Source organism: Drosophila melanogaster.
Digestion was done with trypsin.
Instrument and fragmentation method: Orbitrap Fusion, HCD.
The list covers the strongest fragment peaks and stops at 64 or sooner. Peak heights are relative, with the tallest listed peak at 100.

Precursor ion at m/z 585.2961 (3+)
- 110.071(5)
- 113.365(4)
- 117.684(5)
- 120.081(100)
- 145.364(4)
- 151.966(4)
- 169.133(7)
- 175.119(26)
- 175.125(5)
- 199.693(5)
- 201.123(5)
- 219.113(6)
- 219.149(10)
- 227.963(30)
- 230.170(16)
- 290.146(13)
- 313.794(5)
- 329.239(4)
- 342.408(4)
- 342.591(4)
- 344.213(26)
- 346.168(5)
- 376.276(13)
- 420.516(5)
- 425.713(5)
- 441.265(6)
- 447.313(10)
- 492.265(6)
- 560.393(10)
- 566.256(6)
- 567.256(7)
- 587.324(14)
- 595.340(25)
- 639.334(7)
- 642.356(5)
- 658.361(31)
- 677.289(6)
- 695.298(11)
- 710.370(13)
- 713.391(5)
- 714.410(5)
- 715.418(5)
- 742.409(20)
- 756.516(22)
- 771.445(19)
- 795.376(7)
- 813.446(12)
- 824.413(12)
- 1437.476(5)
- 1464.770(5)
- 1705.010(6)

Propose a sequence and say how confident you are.
(+229.16)-NPPGFAFVEFEDR
Est. probability: 99%

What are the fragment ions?
175.12	y1
290.15	y2
566.26	y4
695.30	y5
344.21	b1
441.27	b2
595.34	b4
742.41	b5
813.45	b6
677.29	y5-H2O
714.41	a5
219.11	internal-FA
120.08	imm F
230.17	intact tag

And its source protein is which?
RNA-binding protein 1 (Rbp1, Q02427), residues 45 to 57; it is shared, with other genes numbering 4.